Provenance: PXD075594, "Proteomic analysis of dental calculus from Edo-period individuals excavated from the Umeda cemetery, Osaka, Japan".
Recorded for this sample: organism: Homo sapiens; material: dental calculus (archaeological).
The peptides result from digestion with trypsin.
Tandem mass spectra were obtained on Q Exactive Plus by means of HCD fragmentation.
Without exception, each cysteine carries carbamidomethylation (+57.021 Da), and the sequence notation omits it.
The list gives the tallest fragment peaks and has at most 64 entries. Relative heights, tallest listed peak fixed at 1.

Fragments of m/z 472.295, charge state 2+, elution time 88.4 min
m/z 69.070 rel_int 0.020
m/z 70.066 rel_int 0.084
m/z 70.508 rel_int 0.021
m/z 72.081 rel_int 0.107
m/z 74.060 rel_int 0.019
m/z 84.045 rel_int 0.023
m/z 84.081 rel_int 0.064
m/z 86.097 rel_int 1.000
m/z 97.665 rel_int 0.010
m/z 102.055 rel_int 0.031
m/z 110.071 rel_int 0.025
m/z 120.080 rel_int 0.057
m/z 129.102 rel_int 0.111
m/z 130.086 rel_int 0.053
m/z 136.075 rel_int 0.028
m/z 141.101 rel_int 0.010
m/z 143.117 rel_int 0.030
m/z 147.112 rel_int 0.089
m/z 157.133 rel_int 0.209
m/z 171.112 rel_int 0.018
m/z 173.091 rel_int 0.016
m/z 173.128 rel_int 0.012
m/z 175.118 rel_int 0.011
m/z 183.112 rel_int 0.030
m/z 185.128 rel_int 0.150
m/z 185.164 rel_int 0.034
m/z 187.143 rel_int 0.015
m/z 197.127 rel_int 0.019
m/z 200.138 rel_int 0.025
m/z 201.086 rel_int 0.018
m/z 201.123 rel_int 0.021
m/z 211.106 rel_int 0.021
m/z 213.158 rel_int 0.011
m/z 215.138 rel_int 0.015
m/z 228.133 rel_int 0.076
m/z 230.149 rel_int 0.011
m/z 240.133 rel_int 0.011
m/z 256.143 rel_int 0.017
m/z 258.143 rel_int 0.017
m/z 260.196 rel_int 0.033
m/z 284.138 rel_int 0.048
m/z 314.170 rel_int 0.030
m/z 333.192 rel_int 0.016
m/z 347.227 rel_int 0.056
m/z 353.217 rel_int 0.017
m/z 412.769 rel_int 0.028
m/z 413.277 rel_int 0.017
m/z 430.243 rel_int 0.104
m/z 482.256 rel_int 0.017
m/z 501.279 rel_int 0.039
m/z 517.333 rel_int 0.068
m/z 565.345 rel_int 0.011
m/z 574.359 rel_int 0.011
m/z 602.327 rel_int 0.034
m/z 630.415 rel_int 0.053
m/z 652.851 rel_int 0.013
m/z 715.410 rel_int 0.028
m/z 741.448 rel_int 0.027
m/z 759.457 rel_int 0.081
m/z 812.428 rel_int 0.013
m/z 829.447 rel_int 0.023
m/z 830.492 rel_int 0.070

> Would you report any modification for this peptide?
Nope.

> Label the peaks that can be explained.
y(1) +K at 147.112, y(2) +L at 260.196, y(3) +S at 347.227, y(5) +GL at 517.333, y(6) +L at 630.415, y(7) +E at 759.457, y(8) +A at 830.492, b(2) +LA at 185.128, b(3) +E at 314.170, y(1)-H2O at 129.102, y(1)-NH3 at 130.086, y(7)-H2O at 741.448, a(2) at 157.133, internal-LG-CO at 143.117, internal-LG at 171.112, internal-AE-CO at 173.091, internal-LS-CO at 173.128, internal-LS-H2O at 183.112, internal-AE at 201.086, internal-LS at 201.123, internal-GLS-H2O at 240.133, internal-GLS at 258.143, imm E-H2O at 84.045, imm K-NH3 at 84.081, imm L/I at 86.097, imm E at 102.055

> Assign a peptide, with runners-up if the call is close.
LAELGLSLK
Reliability: 0.99